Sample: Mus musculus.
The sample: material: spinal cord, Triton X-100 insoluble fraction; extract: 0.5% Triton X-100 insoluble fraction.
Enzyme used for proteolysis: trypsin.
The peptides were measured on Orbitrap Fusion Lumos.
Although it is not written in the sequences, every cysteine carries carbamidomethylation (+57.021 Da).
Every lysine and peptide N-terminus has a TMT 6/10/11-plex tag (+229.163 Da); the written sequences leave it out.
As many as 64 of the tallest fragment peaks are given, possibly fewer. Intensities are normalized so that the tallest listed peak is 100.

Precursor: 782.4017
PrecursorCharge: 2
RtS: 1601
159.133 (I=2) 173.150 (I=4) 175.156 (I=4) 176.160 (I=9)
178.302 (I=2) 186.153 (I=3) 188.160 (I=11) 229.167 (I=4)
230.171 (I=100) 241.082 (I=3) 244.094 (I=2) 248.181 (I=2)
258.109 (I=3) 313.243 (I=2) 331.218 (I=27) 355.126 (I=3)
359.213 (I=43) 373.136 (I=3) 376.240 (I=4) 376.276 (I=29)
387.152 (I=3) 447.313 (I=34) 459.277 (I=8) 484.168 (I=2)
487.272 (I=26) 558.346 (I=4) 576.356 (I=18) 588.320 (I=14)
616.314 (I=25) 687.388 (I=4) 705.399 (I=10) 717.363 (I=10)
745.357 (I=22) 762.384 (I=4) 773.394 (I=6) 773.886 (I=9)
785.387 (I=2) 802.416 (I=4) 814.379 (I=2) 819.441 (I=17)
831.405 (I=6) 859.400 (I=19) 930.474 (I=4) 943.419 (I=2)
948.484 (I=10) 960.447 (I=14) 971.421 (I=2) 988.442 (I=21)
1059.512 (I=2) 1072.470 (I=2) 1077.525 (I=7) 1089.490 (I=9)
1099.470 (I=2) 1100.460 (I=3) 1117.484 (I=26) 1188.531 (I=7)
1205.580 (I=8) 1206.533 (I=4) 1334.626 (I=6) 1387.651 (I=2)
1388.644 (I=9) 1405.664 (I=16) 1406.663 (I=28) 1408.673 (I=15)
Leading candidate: EQEENEEAK
P(correct): 0.99
Mods: only the fixed ones; Formula: C59[13C]8H108N14[15N]2O26; Matched intensity: 80%; Bond coverage: 8 of 8; From protein: Gamma-synuclein (Sncg, Q9Z0F7); Protein positions: 111-119; Measured neutral mass: 1562.789 Da
Fragment ions: 376.276 y_1 | 447.313 y_2 | 576.356 y_3 | 705.399 y_4 | 819.441 y_5 | 948.484 y_6 | 1077.525 y_7 | 1205.580 y_8 | 359.213 b_1 | 487.272 b_2 | 616.314 b_3 | 745.357 b_4 | 859.400 b_5 | 988.442 b_6 | 1117.484 b_7 | 1188.531 b_8 | 558.346 y_3-H2O | 687.388 y_4-H2O | 802.416 y_5-NH3 | 930.474 y_6-H2O | 1059.512 y_7-H2O | 971.421 b_6-NH3 | 1099.470 b_7-H2O | 1100.460 b_7-NH3 | 331.218 a_1 | 459.277 a_2 | 588.320 a_3 | 717.363 a_4 | 831.405 a_5 | 960.447 a_6 | 1089.490 a_7 | 773.394 p-H2O(2+) | 773.886 p-NH3(2+) | 244.094 int. EN | 258.109 int. QE | 355.126 int. EEN-H2O | 373.136 int. EEN | 387.152 int. QEE | 230.171 intact tag